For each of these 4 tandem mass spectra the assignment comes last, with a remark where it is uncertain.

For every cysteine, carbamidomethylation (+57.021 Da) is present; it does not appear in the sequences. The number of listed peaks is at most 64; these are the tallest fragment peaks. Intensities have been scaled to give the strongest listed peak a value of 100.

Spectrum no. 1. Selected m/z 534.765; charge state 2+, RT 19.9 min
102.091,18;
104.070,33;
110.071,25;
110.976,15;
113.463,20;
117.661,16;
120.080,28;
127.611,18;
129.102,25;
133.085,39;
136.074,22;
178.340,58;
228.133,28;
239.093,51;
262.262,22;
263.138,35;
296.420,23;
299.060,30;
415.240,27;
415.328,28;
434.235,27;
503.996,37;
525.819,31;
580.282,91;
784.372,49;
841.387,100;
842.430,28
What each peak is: -
Leading candidate: unidentified

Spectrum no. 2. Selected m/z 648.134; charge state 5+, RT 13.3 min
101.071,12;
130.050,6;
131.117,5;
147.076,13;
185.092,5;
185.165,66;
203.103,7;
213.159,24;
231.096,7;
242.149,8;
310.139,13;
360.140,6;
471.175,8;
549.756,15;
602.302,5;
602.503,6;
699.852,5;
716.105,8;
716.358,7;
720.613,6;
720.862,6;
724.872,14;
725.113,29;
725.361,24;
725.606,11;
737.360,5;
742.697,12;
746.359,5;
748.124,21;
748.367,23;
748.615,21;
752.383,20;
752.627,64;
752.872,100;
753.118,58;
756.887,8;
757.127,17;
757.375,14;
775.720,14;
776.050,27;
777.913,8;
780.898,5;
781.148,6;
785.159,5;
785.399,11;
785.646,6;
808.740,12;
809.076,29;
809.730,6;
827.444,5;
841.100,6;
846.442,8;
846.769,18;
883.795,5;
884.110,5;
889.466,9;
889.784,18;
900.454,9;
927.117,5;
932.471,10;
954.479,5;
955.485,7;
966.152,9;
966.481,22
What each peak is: immonium Q (101.07), a2 (231.10)
Leading candidate: EEANADLEVKIRDWYQRQRPAEIKDY via the M+1 peak (confidence 55%)

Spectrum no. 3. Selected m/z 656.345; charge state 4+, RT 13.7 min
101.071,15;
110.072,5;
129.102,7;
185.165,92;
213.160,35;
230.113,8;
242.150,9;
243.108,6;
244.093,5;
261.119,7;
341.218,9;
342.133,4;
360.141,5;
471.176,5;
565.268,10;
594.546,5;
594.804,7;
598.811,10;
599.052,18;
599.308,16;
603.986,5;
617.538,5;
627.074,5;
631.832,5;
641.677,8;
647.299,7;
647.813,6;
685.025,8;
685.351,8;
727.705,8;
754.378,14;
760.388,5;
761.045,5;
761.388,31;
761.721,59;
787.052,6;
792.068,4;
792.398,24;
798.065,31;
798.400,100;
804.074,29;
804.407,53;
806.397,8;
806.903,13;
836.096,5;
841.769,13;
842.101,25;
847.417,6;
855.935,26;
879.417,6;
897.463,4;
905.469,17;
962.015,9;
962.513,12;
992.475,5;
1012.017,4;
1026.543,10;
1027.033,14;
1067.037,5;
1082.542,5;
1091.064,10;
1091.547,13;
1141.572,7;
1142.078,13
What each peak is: a2 (185.17), y19+++ 13C (761.72), y20+++ 13C (804.41), b2 (213.16), y19+++ (761.39), y20+++ (804.07), y14++ (855.94), y21+++ 13C (842.10), y15++ (905.47), immonium Q (101.07), y21+++ (841.77), y19++ 13C (1142.08), y13++ 13C (806.90), y16++ 13C (962.51), y18++ (1091.06), y16++ (962.02), b3 (341.22), y18+++ (727.71), y16+++ (641.68), y13++ (806.40), y2 (261.12), y19++ (1141.57), y4++ (243.11), y14-NH3++ (847.42), y15+++ (603.99), y2-NH3 (244.09), y18-NH3++ (1082.54), immonium H (110.07), int(TEE) (360.14)
Leading candidate: VLQTEELVVNKQQRETKNSHQN (confidence 99%)

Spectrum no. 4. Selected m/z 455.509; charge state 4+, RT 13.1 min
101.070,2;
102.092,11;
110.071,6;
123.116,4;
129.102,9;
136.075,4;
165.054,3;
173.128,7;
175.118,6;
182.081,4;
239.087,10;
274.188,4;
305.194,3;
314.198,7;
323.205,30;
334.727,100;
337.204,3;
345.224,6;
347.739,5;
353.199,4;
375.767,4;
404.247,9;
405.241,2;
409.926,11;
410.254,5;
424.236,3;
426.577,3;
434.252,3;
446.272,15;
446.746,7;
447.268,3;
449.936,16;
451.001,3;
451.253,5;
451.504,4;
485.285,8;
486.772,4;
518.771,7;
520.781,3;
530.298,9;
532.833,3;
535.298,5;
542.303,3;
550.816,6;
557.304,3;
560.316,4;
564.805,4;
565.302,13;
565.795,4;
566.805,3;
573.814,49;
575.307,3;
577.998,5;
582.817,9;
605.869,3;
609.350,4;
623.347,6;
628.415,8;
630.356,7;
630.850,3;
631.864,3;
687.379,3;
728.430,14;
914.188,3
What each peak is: y10++ (573.81), y4 (446.27), y10-NH3++ (565.30), y9++ (530.30), y11++ (630.36), y1 (175.12), b11++ (623.35), y3 (345.22), y14+++ (535.30), precursor-NH3++++ (451.25), y15+++ (578.00), y2 (274.19), precursor-NH3++++ 13C (451.50), y10-H2O++ (564.81), b5 (560.32), b10++ (566.81), precursor-H2O++++ (451.00), b5-H2O (542.30), y5-NH3 (557.30), b8++ (424.24), b12++ (687.38), b6++ (337.20), immonium Q (101.07)
Leading candidate: SKRSTISSREIQTAVR (confidence 99%)

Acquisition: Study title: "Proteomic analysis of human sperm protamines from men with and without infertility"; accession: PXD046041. Species sampled: Homo sapiens. Digestion: chymotrypsin. What were the spectra measured on? Orbitrap Fusion Lumos.